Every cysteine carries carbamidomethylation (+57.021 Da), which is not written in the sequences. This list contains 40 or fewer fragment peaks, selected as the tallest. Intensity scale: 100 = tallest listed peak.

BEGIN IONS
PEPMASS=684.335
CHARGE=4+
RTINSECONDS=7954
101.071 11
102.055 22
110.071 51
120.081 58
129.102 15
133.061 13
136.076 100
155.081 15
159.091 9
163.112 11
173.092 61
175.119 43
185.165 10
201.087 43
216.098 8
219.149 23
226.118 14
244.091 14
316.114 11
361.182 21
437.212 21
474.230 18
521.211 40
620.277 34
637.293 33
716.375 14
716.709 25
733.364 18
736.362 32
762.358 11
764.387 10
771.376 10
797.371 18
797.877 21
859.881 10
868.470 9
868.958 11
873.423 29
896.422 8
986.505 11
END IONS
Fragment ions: {"imm. Q": 101.071, "imm. E": 102.055, "imm. H": 110.071, "imm. Y": 136.076, "imm. W": 159.091, "a2": 173.092, "y1": 175.119, "b2": 201.087, "internal DQ-CO": 216.098, "internal PQ": 226.118, "internal DQ": 244.091, "b3": 316.114, "y7^2": 437.212, "y4": 474.230, "y5": 637.293, "y18^3": 716.375, "y18^3 M+1": 716.709, "y6": 736.362, "y20^3": 764.387, "y7": 873.423, "y8": 986.505}
Interpretation: AEDQGSPQWHDLATVIIHVYPSDR
Confidence: 0.90
Competing matches: -
Mods: none
Elemental formula: C121H180N34O39
Calculated mass: 2733.3147 Da
Explained intensity: 62%
Species: Homo sapiens
Order not shown by the fragments: A1-E2, G5-S6, P7-I16, P21-D23

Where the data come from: The material is from Homo sapiens. For digestion, trypsin was used. Frag. method: HCD.